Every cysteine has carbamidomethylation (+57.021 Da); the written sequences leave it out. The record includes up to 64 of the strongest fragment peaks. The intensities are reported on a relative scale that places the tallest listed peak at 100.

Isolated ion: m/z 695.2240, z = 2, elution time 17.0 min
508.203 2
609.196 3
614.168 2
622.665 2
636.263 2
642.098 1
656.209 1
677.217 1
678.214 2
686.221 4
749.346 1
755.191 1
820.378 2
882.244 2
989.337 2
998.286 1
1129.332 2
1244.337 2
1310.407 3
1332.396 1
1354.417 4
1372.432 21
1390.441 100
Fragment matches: 508.203 y4+ | 609.196 y10++ | 636.263 y5+ | 686.221 prec-H2O++ | 749.346 y6+ | 820.378 y7+ | 882.244 b8+ | 1332.396 y11+
Candidate: GDNDDALQDMDK and an iron(III) ion in place of three protons (+52.911 Da), position not fixed by the fragments
Conf.: 40%
Alternatives: other, 60%

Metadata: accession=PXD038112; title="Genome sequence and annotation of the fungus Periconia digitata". Material from Periconia digitata was analysed. Conditions of this sample: strain: Y3 (CNCM I-4278); material: mycelium. The peptides result from digestion with trypsin. Acquisition was done on timsTOF Pro.